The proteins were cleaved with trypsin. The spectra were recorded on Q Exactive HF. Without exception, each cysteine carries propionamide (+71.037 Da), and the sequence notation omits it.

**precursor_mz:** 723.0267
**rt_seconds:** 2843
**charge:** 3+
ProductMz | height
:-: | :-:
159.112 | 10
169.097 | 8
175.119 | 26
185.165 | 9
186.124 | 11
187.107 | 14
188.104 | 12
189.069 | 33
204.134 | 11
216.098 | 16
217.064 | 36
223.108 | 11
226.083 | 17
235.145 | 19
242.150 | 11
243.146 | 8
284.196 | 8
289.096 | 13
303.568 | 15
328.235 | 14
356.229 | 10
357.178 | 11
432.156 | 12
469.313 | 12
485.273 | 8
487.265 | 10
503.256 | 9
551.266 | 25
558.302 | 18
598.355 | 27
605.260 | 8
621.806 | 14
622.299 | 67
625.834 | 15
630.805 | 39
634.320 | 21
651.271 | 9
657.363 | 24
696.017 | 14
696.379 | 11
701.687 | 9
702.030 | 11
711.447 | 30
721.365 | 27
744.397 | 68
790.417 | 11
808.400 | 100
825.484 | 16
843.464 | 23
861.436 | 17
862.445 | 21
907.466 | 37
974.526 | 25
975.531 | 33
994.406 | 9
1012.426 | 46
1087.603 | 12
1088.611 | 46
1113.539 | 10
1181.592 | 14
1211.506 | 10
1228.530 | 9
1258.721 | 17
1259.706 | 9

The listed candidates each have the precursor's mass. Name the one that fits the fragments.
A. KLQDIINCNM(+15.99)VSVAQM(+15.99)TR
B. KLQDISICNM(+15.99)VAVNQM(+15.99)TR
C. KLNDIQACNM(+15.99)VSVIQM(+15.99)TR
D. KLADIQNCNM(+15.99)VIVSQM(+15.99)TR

Pick A, KLQDIINCNM(+15.99)VSVAQM(+15.99)TR. Matched b and y ion counts: 12 for A, 4 for B, 3 for C and 2 for D.

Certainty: near certain, 99%
Fragment annotation:
- y1, 175.119
- b6++, 356.229
- int LQD, 357.178
- b4, 485.273
- y4-CH4SO, 487.265
- y4, 551.266
- y5-CH4SO, 558.302
- b5, 598.355
- b10-H2O++, 621.806
- y5, 622.299
- b10++, 630.805
- b6, 711.447
- y6, 721.365
- y7-CH4SO, 744.397
- y7, 808.400
- b7, 825.484
- y8, 907.466
Probably co-isolated: GKGIIINISSVADR/2 at m/z 721.92, with b2 186.124, b3 243.146, b5 469.313, y6 634.320, y9 974.526